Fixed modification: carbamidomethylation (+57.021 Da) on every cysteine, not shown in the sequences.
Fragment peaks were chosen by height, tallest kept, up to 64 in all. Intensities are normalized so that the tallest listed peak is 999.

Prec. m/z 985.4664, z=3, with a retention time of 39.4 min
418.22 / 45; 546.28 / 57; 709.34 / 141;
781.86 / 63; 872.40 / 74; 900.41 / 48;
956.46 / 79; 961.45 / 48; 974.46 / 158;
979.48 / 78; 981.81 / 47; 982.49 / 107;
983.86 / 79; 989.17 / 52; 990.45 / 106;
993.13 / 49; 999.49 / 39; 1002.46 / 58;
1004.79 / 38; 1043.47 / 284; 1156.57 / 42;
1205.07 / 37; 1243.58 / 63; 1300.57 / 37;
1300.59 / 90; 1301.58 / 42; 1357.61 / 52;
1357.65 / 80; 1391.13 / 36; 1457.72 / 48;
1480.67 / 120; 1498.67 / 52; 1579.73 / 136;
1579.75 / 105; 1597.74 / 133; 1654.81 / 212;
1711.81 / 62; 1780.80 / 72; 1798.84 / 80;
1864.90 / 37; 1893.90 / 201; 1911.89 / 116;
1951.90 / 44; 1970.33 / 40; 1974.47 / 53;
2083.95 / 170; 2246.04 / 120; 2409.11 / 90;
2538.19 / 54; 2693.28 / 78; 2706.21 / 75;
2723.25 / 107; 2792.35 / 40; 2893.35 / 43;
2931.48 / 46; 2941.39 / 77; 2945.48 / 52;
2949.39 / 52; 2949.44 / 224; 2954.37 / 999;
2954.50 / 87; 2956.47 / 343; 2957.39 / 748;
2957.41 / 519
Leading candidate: KSNVGADTSNPDNPTVNSIGNYYQWGR
Chance of being right: 90%
Competing matches: nothing close
PTMs: none
Molecular formula: C126H188N38O45
Cleavages seen: 12 of 26
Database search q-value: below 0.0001
Organism: Chryseobacterium nematophagum
Precursor neutral mass: 2953.377 Da
Peak identities: [(418.22, "y3"), (546.28, "y4"), (709.34, "y5"), (872.40, "y6"), (956.46, "b19^2+"), (974.46, "b10"), (1043.47, "y8"), (1156.57, "y9"), (1205.07, "b23^2+"), (1243.58, "y10"), (1300.57, "b13"), (1301.58, "b13 13C"), (1357.61, "y11"), (1480.67, "b15-H2O"), (1498.67, "b15"), (1579.73, "b16-H2O"), (1597.74, "b16"), (1654.81, "y14"), (1711.81, "b17"), (1780.80, "b18-H2O"), (1798.84, "b18"), (1893.90, "b19-H2O"), (1911.89, "b19"), (1951.90, "b20-NH3"), (2246.04, "b22"), (2409.11, "b23"), (2706.21, "b25-NH3"), (2723.25, "b25"), (2954.37, "precursor")]

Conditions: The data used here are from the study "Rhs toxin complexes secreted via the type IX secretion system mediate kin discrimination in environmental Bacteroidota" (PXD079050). The origin of the sample is Chryseobacterium nematophagum. Sample conditions: material: culture supernatant (secreted proteins); genotype: wild type; time: overnight culture; extract: TCA precipitation. Cleavage enzyme: trypsin. Instrument = timsTOF HT.